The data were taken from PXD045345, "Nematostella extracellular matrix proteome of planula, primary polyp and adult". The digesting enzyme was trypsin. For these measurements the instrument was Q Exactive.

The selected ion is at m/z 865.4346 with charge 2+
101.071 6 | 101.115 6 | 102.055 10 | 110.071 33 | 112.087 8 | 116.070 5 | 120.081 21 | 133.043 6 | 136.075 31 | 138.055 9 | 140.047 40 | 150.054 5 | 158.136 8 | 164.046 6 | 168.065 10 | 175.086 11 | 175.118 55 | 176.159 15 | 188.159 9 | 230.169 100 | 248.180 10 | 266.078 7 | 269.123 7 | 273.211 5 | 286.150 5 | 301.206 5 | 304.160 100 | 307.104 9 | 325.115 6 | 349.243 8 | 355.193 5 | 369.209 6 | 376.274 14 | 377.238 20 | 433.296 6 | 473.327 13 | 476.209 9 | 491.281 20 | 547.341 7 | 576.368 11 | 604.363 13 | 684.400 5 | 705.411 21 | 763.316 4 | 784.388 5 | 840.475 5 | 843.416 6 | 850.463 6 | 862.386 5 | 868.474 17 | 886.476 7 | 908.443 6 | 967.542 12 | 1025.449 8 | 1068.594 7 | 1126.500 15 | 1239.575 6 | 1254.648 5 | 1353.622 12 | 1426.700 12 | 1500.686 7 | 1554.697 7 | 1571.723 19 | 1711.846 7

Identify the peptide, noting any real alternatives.
[+229.1629]-FNLTYVTGEGDER (prob. 99%)

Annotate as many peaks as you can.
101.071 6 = n/a | 101.115 6 = n/a | 102.055 10 = immonium E | 110.071 33 = n/a | 112.087 8 = immonium R-NH3 | 116.070 5 = n/a | 120.081 21 = immonium F | 133.043 6 = n/a | 136.075 31 = immonium Y | 138.055 9 = n/a | 140.047 40 = n/a | 150.054 5 = n/a | 158.136 8 = n/a | 164.046 6 = n/a | 168.065 10 = n/a | 175.086 11 = n/a | 175.118 55 = y1 | 176.159 15 = n/a | 188.159 9 = n/a | 230.169 100 = whole tag | 248.180 10 = n/a | 266.078 7 = n/a | 269.123 7 = n/a | 273.211 5 = n/a | 286.150 5 = y2-H2O | 301.206 5 = n/a | 304.160 100 = y2 | 307.104 9 = n/a | 325.115 6 = n/a | 349.243 8 = a1 | 355.193 5 = n/a | 369.209 6 = n/a | 376.274 14 = n/a | 377.238 20 = b1 | 433.296 6 = n/a | 473.327 13 = n/a | 476.209 9 = y4 | 491.281 20 = b2 | 547.341 7 = n/a | 576.368 11 = a3 | 604.363 13 = b3 | 684.400 5 = n/a | 705.411 21 = b4 | 763.316 4 = y7 | 784.388 5 = n/a | 840.475 5 = a5 | 843.416 6 = n/a | 850.463 6 = b5-H2O | 862.386 5 = y8 | 868.474 17 = b5 | 886.476 7 = n/a | 908.443 6 = n/a | 967.542 12 = b6 | 1025.449 8 = y9 | 1068.594 7 = b7 | 1126.500 15 = y10 | 1239.575 6 = y11 | 1254.648 5 = b9 | 1353.622 12 = y12 | 1426.700 12 = b11 | 1500.686 7 = n/a | 1554.697 7 = n/a | 1571.723 19 = n/a | 1711.846 7 = n/a